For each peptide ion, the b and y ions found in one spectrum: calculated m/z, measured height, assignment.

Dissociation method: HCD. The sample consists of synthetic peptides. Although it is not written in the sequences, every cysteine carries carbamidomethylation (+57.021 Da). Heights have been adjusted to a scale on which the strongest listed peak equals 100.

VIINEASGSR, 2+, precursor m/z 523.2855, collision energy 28
175.119,11 (y1+)
213.160,66 (b2+)
262.151,3 (y2+)
319.172,6 (y3+)
326.244,9 (b3+)
406.204,14 (y4+)
417.209,25 (y8++)
473.751,9 (y9++)
477.242,27 (y5+)
606.284,22 (y6+)
720.327,59 (y7+)
833.411,100 (y8+)

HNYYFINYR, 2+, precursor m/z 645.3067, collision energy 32
175.119,15 (y1+)
252.109,89 (b2+)
338.182,5 (y2+)
415.172,16 (b3+)
452.225,10 (y3+)
565.309,14 (y4+)
578.236,6 (b4+)
712.378,34 (y5+)
725.304,5 (b5+)
838.388,2 (b6+)
875.441,53 (y6+)
952.431,2 (b7+)
1038.504,91 (y7+)
1115.495,1 (b8+)
1152.547,100 (y8+)

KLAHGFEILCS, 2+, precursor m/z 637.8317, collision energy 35
106.050,8 (y1+)
242.186,2 (b2+)
266.081,100 (y2+)
313.223,3 (b3+)
327.690,1 (b6++)
379.165,6 (y3+)
392.211,25 (b7++)
448.753,28 (b8++)
450.282,15 (b4+)
505.295,8 (b9++)
507.304,4 (b5+)
621.291,1 (y5+)
654.372,7 (b6+)
783.415,42 (b7+)
896.499,49 (b8+)
962.440,1 (y8+)
1009.583,28 (b9+)

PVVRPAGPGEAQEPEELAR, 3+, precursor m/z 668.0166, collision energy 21
175.119,3 (y1+)
197.128,9 (b2+)
246.156,5 (y2+)
296.197,3 (b3+)
357.693,38 (y6++)
359.240,4 (y3+)
416.245,4 (b9++)
422.214,5 (y7++)
452.298,8 (b4+)
480.767,24 (b10++)
486.243,14 (y8++)
488.283,2 (y4+)
516.285,40 (b11++)
521.762,8 (y9++)
580.315,43 (b12++)
586.283,2 (y10++)
617.325,2 (y5+)
620.388,3 (b6+)
644.836,100 (b13++)
663.320,21 (y12++)
677.409,5 (b7+)
714.378,91 (y6+)
775.876,6 (y15++)
822.405,5 (b16++)
843.421,27 (y7+)
903.461,14 (y17++)
952.995,4 (y18++)
960.526,10 (b10+)
971.479,16 (y8+)
1031.563,10 (b11+)
1042.516,5 (y9+)
1159.622,5 (b12+)
1288.664,8 (b13+)

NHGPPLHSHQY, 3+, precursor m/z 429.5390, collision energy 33
182.081,43 (y1+)
252.109,100 (b2+)
309.131,65 (b3+)
310.140,23 (y2+)
336.148,8 (y5++)
377.193,13 (b7++)
406.183,57 (b4+)
420.709,5 (b8++)
441.217,3 (y7++)
447.199,31 (y3+)
489.239,7 (b9++)
489.743,13 (y8++)
518.254,7 (y9++)
534.231,31 (y4+)
616.320,23 (b6+)
671.290,35 (y5+)
753.379,10 (b7+)
784.374,6 (y6+)
840.411,11 (b8+)
881.426,33 (y7+)

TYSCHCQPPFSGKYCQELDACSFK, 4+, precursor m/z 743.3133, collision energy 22
147.113,1 (y1+)
265.118,18 (b2+)
352.150,2 (b3+)
381.213,1 (y3+)
405.139,1 (b6++)
420.700,1 (y7++)
469.168,21 (b7++)
517.695,15 (b8++)
541.244,1 (y4+)
566.221,5 (b9++)
612.281,4 (y5+)
625.253,1 (b15+++)
639.755,4 (b10++)
646.290,5 (y16+++)
649.240,1 (b5+)
667.940,2 (b16+++)
678.641,100 (y17+++)
683.271,1 (b11++)
710.954,5 (b17+++)
721.328,1 (y18+++)
727.308,9 (y6+)
803.355,5 (y13++)
809.271,2 (b6+)
820.357,3 (y20+++)
840.392,5 (y7+)
846.871,14 (y14++)
873.701,3 (y21+++)
902.712,62 (y22+++)
920.406,13 (y15++)
937.329,41 (b7+)
957.066,4 (y23+++)
968.932,44 (y16++)
969.435,45 (y8+)
1017.458,28 (y17++)
1065.927,2 (b17++)
1097.493,1 (y9+)

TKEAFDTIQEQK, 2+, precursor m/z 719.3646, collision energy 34
147.113,23 (y1+)
230.150,100 (b2+)
275.171,34 (y2+)
359.193,69 (b3+)
404.214,30 (y3+)
430.230,22 (b4+)
532.273,65 (y4+)
577.298,14 (b5+)
645.357,28 (y5+)
668.841,21 (y11++)
692.325,12 (b6+)
746.404,53 (y6+)
793.373,11 (b7+)
861.431,52 (y7+)
906.457,10 (b8+)
1008.500,58 (y8+)
1034.515,6 (b9+)
1079.537,77 (y9+)
1163.558,4 (b10+)
1208.579,87 (y10+)

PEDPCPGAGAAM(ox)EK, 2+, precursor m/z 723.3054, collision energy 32
147.113,7 (y1+)
227.103,26 (b2+)
342.130,100 (b3+)
423.191,7 (y3+)
439.182,8 (b4+)
494.228,12 (y4+)
504.218,13 (y10++)
552.744,29 (y11++)
565.265,5 (y5+)
599.213,23 (b5+)
610.258,13 (y12++)
622.286,16 (y6+)
693.324,9 (y7+)
750.345,10 (y8+)
847.398,77 (y9+)
1007.428,9 (y10+)
1104.481,63 (y11+)
1219.508,14 (y12+)

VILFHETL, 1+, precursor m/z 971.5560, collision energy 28
213.160,12 (b2+)
326.244,16 (b3+)
499.251,87 (y4+)
610.371,67 (b5+)
646.320,30 (y5+)
739.414,100 (b6+)
759.404,26 (y6+)
840.461,47 (b7+)

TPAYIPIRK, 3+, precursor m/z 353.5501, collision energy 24
147.113,3 (y1+)
199.108,8 (b2+)
257.179,31 (y4++)
270.145,9 (b3+)
303.214,5 (y2+)
313.721,5 (y5++)
395.253,5 (y6++)
416.298,10 (y3+)
430.771,26 (y7++)
433.208,20 (b4+)
479.298,56 (y8++)
513.351,100 (y4+)
546.292,4 (b5+)
626.435,13 (y5+)
789.498,15 (y6+)
860.535,8 (y7+)

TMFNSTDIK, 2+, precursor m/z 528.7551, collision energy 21
147.113,4 (y1+)
233.095,66 (b2+)
260.197,12 (y2+)
375.224,1 (y3+)
380.164,7 (b3+)
412.711,11 (y7++)
476.271,2 (y4+)
478.231,9 (y8++)
494.207,2 (b4+)
563.304,7 (y5+)
581.239,1 (b5+)
677.346,19 (y6+)
682.286,1 (b6+)
797.313,4 (b7+)
824.415,100 (y7+)
910.398,1 (b8+)
955.455,2 (y8+)